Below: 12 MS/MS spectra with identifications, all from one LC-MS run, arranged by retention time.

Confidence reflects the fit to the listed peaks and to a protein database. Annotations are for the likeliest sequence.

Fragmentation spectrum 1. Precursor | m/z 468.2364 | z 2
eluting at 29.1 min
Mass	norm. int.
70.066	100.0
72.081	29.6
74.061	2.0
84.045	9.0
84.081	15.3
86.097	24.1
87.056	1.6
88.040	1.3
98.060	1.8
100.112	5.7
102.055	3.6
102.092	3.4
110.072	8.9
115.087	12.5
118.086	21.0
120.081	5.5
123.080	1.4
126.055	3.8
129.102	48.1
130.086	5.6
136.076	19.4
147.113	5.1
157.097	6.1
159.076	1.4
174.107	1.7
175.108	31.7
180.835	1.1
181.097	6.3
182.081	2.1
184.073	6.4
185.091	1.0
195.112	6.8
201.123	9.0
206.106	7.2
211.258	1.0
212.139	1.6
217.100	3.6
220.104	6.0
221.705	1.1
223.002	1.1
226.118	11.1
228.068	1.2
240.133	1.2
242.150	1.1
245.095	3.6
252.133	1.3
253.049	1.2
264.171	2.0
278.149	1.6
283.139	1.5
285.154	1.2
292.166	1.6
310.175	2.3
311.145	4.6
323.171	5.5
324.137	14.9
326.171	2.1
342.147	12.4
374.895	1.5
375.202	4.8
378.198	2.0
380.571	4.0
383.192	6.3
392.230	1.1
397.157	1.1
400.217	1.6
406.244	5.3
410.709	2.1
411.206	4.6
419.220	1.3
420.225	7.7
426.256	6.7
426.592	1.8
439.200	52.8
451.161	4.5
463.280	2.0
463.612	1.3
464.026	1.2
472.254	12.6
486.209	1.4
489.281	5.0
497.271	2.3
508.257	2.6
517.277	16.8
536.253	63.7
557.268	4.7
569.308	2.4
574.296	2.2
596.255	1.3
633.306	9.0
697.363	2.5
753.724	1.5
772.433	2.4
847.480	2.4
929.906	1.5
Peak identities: immonium P at 70.066 | immonium V at 72.081 | immonium Q-17 at 84.045 | y_1 at 118.086 | y_2-18 at 157.097 | y_2 at 175.108 | b_2-64 at 181.097 | int(PP) at 195.112 | a_2 at 217.100 | int(PQ) at 226.118 | b_2 at 245.095 | b_3-64 at 278.149 | int(PQG) at 283.139 | y_3-18 at 285.154 | int(PPP) at 292.166 | int(PPQ) at 323.171 | b_3-18 at 324.137 | b_3 at 342.147 | b_4-64 at 375.202 | y_4-17 at 383.192 | y_4 at 400.217 | a_4 at 411.206 | int(PPPQ) at 420.225 | b_4 at 439.200 | b_5-64 at 472.254 | y_5 at 497.271 | a_5 at 508.257 | int(PPPPQ) at 517.277 | b_5 at 536.253 | b_6-64 at 569.308 | int(PPPPQG) at 574.296 | b_6 at 633.306 | b_7-64 at 697.363
Rank 1: M(+15.99)PPPPPQGV, very high
Molecular formula: C42H66N10O12S | Precursor mass error: +0.0 ppm | Matched intensity: 62% | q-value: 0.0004 | Protein's organism: Homo sapiens

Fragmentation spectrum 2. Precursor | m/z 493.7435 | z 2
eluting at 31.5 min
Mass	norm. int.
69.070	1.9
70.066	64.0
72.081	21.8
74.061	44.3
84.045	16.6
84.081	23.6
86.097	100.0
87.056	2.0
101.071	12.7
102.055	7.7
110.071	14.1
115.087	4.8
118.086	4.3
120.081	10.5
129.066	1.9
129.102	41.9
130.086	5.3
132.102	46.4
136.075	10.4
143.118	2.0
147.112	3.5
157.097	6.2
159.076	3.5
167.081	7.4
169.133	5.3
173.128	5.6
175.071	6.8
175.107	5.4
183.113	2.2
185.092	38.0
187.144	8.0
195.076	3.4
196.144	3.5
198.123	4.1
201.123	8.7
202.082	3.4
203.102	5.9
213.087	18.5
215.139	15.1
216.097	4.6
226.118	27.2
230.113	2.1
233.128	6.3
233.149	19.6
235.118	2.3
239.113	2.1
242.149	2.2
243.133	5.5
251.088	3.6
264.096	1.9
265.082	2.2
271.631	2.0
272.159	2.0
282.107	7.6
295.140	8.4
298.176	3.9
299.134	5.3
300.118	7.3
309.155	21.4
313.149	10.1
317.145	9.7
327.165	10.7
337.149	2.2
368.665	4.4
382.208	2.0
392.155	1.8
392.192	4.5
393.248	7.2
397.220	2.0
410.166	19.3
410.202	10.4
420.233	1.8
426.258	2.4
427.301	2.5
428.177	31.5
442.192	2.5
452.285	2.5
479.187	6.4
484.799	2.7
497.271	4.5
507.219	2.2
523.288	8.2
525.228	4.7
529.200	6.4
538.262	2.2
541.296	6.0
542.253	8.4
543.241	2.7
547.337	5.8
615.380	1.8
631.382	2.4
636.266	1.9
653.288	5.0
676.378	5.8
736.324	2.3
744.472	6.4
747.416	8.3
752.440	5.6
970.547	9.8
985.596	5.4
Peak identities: immonium P at 70.066 | immonium T at 74.061 | immonium Q-17 at 84.045 | immonium L/I at 86.097 | immonium Q at 101.071 | y_1 at 132.102 | int(TT-28) at 175.107 | a_2 at 185.092 | b_2-18 at 195.076 | int(QP-28) at 198.123 | int(TT) at 203.102 | b_2 at 213.087 | y_2-18 at 215.139 | int(SQ) at 216.097 | int(QP) at 226.118 | int(QT) at 230.113 | y_2 at 233.149 | b_3-18 at 282.107 | int(PSQ-18) at 295.140 | b_3 at 300.118 | int(PQT-18) at 309.155 | int(PSQ) at 313.149 | int(PQT) at 327.165 | b_4-18 at 410.166 | int(PSQP) at 410.202 | b_4 at 428.177 | b_5-18 at 507.219 | b_5 at 525.228 | int(PSQPQ) at 538.262 | y_5-18 at 541.296 | b_6-17 at 636.266 | b_6 at 653.288 | b_7-18 at 736.324
Rank 1: DPSQPQTTI, very high
Molecular formula: C41H67N11O17 | Precursor mass error: +0.8 ppm | Matched intensity: 60% | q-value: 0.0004

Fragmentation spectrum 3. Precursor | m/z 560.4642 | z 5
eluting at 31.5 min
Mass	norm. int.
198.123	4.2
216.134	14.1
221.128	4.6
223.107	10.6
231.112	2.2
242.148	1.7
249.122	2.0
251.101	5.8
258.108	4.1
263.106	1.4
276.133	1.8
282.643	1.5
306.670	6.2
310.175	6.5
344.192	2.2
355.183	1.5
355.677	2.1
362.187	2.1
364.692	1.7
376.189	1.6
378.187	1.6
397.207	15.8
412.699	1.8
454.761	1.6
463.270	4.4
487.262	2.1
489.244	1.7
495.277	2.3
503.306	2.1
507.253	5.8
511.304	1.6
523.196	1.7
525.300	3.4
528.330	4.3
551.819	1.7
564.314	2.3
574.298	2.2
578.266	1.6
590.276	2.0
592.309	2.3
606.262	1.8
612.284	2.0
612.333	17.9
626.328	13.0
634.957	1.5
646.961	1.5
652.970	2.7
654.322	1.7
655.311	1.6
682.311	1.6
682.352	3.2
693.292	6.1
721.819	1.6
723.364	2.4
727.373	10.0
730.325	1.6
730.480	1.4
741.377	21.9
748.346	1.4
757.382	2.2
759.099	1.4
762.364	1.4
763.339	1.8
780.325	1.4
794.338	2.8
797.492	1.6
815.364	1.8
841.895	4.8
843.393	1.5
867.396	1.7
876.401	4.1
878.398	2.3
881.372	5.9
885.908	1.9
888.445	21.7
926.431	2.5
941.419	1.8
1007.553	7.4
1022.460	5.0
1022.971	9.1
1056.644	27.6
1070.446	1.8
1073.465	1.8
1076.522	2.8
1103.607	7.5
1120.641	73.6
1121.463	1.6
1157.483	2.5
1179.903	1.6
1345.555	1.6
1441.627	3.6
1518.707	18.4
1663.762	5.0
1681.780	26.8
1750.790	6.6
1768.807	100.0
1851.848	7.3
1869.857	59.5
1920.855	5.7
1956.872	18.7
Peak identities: int(SK-18) at 198.123 | int(SK) at 216.134 | int(FT-28) at 221.128 | a_2 at 223.107 | int(FT-18) at 231.112 | int(FT) at 249.122 | b_2 at 251.101 | int(QF) at 276.133 | y_5^2 at 306.670 | y_2 at 310.175 | int(SKQ) at 344.192 | y_6-18^2 at 362.187 | b_6^2 at 378.187 | y_3 at 397.207 | b_7-18^2 at 412.699 | b_4-18 at 489.244 | b_4 at 507.253 | y_4 at 525.300 | y_15^3 at 590.276 | y_5 at 612.333 | a_5 at 626.328 | y_17^3 at 652.970 | b_5 at 654.322 | y_6-18 at 723.364 | y_6 at 741.377 | y_15-17^2 at 876.401 | y_7 at 888.445 | y_16-18^2 at 926.431 | y_18^2 at 1022.460 | y_9 at 1076.522 | y_13 at 1518.707 | y_14-18 at 1663.762 | y_14 at 1681.780 | y_15-18 at 1750.790 | y_15 at 1768.807 | y_16-18 at 1851.848 | y_16 at 1869.857 | y_17 at 1956.872
Rank 1: YSKQFTSSTSYNRGDSTFESKSYK, very high
Molecular formula: C122H180N32O44 | Precursor mass error: +0.5 ppm | Matched intensity: 62% | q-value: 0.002 | Protein's organism: Homo sapiens

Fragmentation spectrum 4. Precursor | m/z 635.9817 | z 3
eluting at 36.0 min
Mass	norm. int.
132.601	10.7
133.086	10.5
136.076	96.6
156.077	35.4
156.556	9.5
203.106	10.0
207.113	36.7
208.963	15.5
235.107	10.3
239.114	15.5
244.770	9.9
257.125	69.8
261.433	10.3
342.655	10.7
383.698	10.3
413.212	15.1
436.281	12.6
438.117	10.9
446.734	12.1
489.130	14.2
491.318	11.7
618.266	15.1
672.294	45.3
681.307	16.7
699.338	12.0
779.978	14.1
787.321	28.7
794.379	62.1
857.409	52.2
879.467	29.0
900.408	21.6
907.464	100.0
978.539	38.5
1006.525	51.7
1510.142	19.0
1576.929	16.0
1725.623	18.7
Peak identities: immonium Y at 136.076 | y_1 at 156.077 | y_4^2 at 207.113 | b_2 at 235.107 | y_2-18 at 239.114 | y_2 at 257.125 | y_4 at 413.212 | y_7 at 672.294 | y_8 at 787.321 | b_8 at 794.379 | a_9 at 879.467 | y_9 at 900.408 | b_9 at 907.464 | a_10 at 978.539 | b_10 at 1006.525
Rank 1: YASGRTTGIVLDSGDGVTH, very high
Molecular formula: C80H128N24O30 | Precursor mass error: +0.2 ppm | Matched intensity: 67% | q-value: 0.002

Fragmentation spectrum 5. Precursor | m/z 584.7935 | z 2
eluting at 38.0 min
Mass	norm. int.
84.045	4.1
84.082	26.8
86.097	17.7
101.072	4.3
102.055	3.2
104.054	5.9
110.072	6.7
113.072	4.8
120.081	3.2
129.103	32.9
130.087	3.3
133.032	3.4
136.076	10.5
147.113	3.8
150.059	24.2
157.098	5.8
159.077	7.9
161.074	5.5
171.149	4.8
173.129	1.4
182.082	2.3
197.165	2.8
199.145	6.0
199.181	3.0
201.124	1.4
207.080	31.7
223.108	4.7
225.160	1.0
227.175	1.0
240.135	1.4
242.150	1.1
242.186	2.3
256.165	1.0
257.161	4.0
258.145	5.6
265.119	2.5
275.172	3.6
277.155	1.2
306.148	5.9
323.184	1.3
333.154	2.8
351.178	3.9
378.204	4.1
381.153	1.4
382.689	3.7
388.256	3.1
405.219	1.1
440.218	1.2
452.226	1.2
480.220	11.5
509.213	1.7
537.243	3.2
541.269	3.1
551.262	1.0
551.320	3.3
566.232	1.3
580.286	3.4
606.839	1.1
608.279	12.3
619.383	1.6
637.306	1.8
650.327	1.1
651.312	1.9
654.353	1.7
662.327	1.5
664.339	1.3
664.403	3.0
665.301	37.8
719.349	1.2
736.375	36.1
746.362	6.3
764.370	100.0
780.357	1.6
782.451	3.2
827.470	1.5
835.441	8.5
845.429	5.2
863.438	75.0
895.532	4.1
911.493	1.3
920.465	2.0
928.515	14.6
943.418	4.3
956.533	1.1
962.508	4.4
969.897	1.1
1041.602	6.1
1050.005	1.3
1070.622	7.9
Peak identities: immonium E-18 at 84.045 | immonium E at 102.055 | immonium M at 104.054 | immonium H at 110.072 | a_2 at 129.103 | y_1 at 150.059 | b_2 at 157.098 | int(VV-28) at 171.149 | int(VV) at 199.145 | y_2 at 207.080 | int(GVV) at 256.165 | y_3 at 306.148 | a_4 at 323.184 | b_8^2 at 333.154 | b_4 at 351.178 | int(GGHE) at 381.153 | b_9^2 at 382.689 | y_4 at 405.219 | a_5 at 452.226 | b_5 at 480.220 | b_6 at 537.243 | a_7 at 580.286 | b_7 at 608.279 | a_8 at 637.306 | b_8 at 665.301 | a_9 at 736.375 | b_9-18 at 746.362 | b_9 at 764.370 | a_10 at 835.441 | b_10-18 at 845.429 | b_10 at 863.438 | b_11 at 962.508
Rank 1: VGGHEGAGVVVGM, very high
Molecular formula: C49H81N15O16S | Precursor mass error: +1.5 ppm | Matched intensity: 68% | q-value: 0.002 | Protein's organism: Saccharomyces cerevisiae

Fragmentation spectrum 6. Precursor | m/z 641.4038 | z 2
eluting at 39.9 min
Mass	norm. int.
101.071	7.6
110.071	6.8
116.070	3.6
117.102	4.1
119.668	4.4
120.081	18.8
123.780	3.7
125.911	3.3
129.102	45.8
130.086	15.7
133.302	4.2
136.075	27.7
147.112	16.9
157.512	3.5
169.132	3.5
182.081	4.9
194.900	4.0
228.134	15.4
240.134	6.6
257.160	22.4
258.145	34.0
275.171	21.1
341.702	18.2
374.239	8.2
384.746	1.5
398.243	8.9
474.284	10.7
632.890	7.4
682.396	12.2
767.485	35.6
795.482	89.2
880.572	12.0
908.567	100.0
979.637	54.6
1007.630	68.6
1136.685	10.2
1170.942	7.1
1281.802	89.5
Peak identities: immonium Q at 101.071 | y_1-18 at 129.102 | y_1-17 at 130.086 | y_1 at 147.112 | int(NI) at 228.134 | y_2-18 at 257.160 | y_2-17 at 258.145 | y_2 at 275.171 | b_6^2 at 341.702 | y_3 at 374.239 | b_7^2 at 398.243 | parent-17^2 at 632.890 | b_6 at 682.396 | a_7 at 767.485 | b_7 at 795.482 | a_8 at 880.572 | b_8 at 908.567 | a_9 at 979.637 | b_9 at 1007.630 | parent at 1281.802
Rank 1: ALRNINLIVQK, very high
Molecular formula: C57H104N18O15 | Precursor mass error: +0.1 ppm | Matched intensity: 84% | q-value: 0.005

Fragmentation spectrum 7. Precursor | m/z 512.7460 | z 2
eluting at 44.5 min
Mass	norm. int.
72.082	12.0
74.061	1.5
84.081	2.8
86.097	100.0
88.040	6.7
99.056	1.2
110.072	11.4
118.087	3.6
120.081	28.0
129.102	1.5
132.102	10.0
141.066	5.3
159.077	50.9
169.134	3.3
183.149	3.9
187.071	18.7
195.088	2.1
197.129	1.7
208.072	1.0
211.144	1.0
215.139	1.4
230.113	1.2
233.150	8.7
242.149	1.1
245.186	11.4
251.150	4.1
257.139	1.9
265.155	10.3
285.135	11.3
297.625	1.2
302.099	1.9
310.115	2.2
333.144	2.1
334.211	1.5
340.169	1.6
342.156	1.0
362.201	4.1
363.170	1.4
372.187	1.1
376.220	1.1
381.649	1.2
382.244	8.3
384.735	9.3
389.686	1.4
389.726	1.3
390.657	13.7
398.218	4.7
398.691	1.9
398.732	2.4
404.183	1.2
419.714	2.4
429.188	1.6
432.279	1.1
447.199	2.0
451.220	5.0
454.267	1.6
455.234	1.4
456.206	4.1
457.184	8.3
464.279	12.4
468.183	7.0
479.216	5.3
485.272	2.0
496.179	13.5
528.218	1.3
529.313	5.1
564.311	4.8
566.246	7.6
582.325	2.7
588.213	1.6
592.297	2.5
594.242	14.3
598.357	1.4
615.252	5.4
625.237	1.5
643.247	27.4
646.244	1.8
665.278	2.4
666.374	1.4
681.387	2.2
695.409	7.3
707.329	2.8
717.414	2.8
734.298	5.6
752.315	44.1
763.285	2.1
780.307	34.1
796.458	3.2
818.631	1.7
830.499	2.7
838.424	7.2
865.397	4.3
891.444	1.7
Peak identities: immonium L/I at 86.097 | a_1 at 88.040 | immonium H at 110.072 | immonium F at 120.081 | y_1 at 132.102 | a_2 at 159.077 | b_2 at 187.071 | int(GH) at 195.088 | y_2 at 245.186 | int(HL) at 251.150 | int(HF-28) at 257.139 | int(HF) at 285.135 | b_3 at 302.099 | int(DGH) at 310.115 | int(GHF) at 342.156 | y_6^2 at 362.201 | b_7-18^2 at 381.649 | y_3 at 382.244 | b_7^2 at 390.657 | int(FHL) at 398.218 | y_7^2 at 419.714 | b_8^2 at 447.199 | y_8^2 at 455.234 | int(DGHF) at 457.184 | a_5 at 468.183 | int(GHFH) at 479.216 | b_5 at 496.179 | y_4 at 529.313 | a_6 at 615.252 | b_6-18 at 625.237 | b_6 at 643.247 | y_5 at 666.374 | a_7 at 752.315 | b_7 at 780.307 | y_7 at 838.424 | y_8-18 at 891.444
Rank 1: DADGHFHLI, very high
Molecular formula: C46H65N13O14 | Precursor mass error: +0.1 ppm | Matched intensity: 71% | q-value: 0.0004 | Protein's organism: Homo sapiens

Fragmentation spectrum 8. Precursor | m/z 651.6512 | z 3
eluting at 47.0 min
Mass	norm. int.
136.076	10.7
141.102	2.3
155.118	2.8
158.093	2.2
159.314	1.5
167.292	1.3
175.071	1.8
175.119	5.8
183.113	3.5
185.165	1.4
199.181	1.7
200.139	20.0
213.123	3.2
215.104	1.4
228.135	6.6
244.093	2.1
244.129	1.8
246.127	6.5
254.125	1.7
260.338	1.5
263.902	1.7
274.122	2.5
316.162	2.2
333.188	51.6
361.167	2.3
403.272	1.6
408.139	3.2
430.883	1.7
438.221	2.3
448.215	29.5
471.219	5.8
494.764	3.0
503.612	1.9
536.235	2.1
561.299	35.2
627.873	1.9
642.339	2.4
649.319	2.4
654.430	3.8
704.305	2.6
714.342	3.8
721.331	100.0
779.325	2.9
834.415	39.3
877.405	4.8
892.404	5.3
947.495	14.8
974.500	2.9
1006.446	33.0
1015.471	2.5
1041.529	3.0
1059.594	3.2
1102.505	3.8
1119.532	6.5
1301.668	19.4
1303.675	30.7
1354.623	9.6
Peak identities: immonium Y at 136.076 | y_1-17 at 158.093 | y_1 at 175.119 | b_2-17 at 183.113 | b_2 at 200.139 | int(DQ) at 244.093 | y_6^2 at 361.167 | y_6-17 at 704.305 | b_6 at 714.342 | y_6 at 721.331 | y_7 at 834.415 | b_7 at 877.405 | y_8 at 947.495 | b_8 at 1006.446 | b_9-17 at 1102.505 | b_9 at 1119.532
Rank 1: KADRDQYELLCLDNTR, high
Molecular formula: C81H133N25O29S | Precursor mass error: -5.3 ppm | Matched intensity: 49% | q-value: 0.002 | Protein's organism: Homo sapiens

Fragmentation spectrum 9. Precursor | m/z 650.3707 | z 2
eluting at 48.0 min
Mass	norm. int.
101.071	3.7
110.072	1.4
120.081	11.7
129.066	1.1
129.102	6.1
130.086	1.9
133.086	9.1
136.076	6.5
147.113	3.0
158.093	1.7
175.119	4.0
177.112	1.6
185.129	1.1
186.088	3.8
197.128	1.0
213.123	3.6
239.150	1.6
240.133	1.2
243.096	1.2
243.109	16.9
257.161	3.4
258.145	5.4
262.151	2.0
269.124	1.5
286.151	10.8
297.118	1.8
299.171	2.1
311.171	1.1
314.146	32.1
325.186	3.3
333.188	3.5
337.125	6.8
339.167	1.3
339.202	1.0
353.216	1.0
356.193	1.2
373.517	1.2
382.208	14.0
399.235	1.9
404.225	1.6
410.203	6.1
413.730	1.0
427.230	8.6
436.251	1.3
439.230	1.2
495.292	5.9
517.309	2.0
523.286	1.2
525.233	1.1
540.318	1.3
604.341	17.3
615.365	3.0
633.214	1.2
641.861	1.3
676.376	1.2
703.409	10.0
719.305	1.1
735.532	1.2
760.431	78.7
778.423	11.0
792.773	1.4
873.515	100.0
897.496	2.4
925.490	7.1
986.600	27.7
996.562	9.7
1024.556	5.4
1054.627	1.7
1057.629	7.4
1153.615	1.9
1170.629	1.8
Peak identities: a_2 at 101.071 | b_2 at 129.066 | y_1-17 at 158.093 | y_1 at 175.119 | int(AI) at 185.129 | int(AN) at 186.088 | b_3 at 243.109 | y_2 at 262.151 | a_4 at 286.151 | b_4-17 at 297.118 | int(NAI) at 299.171 | b_4 at 314.146 | y_3 at 333.188 | a_5 at 399.235 | y_4 at 404.225 | b_5-17 at 410.203 | b_5 at 427.230 | y_5 at 517.309 | b_6-17 at 523.286 | b_6 at 540.318 | y_6 at 604.341 | parent-17^2 at 641.861 | y_7 at 703.409 | y_8 at 760.431 | y_9 at 873.515 | y_10 at 986.600 | y_11 at 1057.629
Rank 1: GANAILGVSLAASR, very high
Molecular formula: C55H98N18O18 | Precursor mass error: -2.9 ppm | Matched intensity: 70% | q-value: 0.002 | Protein's organism: Saccharomyces cerevisiae

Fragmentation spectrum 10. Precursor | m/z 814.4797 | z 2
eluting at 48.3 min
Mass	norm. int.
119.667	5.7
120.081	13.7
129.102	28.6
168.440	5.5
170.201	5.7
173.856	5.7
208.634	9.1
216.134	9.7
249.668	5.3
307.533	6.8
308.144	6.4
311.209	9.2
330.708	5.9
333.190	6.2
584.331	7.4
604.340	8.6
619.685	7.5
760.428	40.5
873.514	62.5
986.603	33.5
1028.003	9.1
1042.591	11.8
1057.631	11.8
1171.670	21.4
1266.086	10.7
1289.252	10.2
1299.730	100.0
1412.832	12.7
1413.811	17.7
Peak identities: b_2 at 216.134 | b_3-18 at 311.209 | y_3 at 333.190 | y_6 at 604.340 | y_8 at 760.428 | y_9 at 873.514 | y_10 at 986.603 | y_11 at 1057.631 | y_12 at 1171.670 | y_14 at 1299.730 | y_15 at 1412.832
Rank 1: SKLGANAILGVSLAASR, very high
Molecular formula: C70H126N22O22 | Precursor mass error: +1.9 ppm | Matched intensity: 65% | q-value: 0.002 | Protein's organism: Saccharomyces cerevisiae

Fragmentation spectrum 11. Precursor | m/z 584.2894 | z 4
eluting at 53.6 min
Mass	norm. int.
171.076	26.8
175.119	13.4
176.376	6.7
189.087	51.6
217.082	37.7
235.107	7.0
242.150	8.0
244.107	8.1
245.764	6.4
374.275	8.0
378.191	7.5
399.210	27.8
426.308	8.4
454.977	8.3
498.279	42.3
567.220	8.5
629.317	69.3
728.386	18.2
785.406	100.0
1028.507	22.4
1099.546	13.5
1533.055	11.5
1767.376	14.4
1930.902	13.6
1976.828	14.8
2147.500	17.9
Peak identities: y_1 at 175.119 | a_2 at 189.087 | b_2 at 217.082 | int(SF) at 235.107 | int(GW) at 244.107 | y_3 at 399.210 | y_4 at 498.279 | y_5 at 629.317 | y_6 at 728.386 | y_7 at 785.406 | y_9 at 1028.507 | y_10 at 1099.546
Rank 1: SESIKAAQDSFAAGWGVMVSHR, high
Molecular formula: C101H156N30O32S | Precursor mass error: +2.7 ppm | Matched intensity: 72% | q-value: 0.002 | Protein's organism: Saccharomyces cerevisiae

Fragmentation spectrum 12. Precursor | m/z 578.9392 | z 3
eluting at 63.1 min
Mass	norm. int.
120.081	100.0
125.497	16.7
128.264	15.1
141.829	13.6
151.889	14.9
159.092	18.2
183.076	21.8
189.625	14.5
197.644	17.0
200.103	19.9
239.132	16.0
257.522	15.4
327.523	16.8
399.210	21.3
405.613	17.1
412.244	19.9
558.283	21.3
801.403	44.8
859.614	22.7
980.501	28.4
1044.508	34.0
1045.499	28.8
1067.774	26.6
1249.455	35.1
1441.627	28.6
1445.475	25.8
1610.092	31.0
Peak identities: immonium F at 120.081 | immonium W at 159.092 | b_2-17 at 183.076 | b_2 at 200.103 | y_3 at 399.210 | y_10^2 at 558.283 | y_7 at 801.403 | y_9-64 at 980.501 | y_9 at 1044.508
Rank 1: AQDSFAAGWGVM(+15.99)VSHR, high
Molecular formula: C75H111N23O23S | Precursor mass error: +0.8 ppm | Matched intensity: 45% | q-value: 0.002 | Protein's organism: Saccharomyces cerevisiae

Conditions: Organism of origin: Homo sapiens. Recorded for this sample: material: ovarian tumor tissue; clinical group: high-grade serous ovarian carcinoma; extract: MHC class I immunoprecipitated peptides (W6/32). These peptides were analyzed without prior protease digestion. Mass spectrometer used: Q Exactive HF.